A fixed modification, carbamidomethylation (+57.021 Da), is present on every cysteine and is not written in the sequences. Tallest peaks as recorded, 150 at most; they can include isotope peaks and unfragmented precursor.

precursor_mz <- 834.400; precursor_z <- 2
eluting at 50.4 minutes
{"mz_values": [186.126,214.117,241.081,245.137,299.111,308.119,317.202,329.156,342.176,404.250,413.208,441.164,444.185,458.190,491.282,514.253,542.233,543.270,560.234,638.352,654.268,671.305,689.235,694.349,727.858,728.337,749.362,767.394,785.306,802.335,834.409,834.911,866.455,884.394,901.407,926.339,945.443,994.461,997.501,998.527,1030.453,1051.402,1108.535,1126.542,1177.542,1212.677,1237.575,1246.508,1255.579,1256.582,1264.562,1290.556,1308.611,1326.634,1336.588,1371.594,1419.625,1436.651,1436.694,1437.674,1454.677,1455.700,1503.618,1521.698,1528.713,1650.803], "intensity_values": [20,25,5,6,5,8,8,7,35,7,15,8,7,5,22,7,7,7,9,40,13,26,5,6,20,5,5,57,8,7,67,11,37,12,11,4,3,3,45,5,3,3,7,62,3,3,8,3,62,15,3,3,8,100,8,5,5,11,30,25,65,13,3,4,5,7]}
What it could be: {"NVQAEEMVEFSSGLK": "secure, 99%"}
Formula: C71H114N18O26S
Share of listed intensity explained: 73%
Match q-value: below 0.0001
Organism: Mus musculus
Observed mass: 1666.785 Da
Residues whose order the peaks leave open: N1-V2, S12-L14
Peak annotations: y12+ at 1326.634; y13+ at 1454.677; y10+ at 1126.542; y11+ at 1255.579; y7+ at 767.394; y9+ at 997.501; y6+ at 638.352; y8+ at 866.455; b3+ at 342.176; b6+ at 671.305; b2+ at 214.117; y13-NH3+ at 1437.674; y5+ at 491.282; y13++ at 727.858; a2+ at 186.126; b4+ at 413.208; y11+ isotope at 1256.582; b6-NH3+ at 654.268; b8-NH3+ at 884.394; b8+ at 901.407; y13-H2O+ at 1436.651; b7-NH3+ at 785.306; y12-H2O+ at 1308.611; y11-H2O+ at 1237.575; y4+ at 404.250; y10-H2O+ at 1108.535; b7+ at 802.335; internal-QAEE at 458.190; b14+ at 1521.698; b9+ at 1030.453; b10+ at 1177.542; b11+ at 1264.562

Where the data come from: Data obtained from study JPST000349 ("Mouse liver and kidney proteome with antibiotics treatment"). The analysed material came from Mus musculus. The digest was prepared with trypsin. Mass spectrometer used: TripleTOF 5600.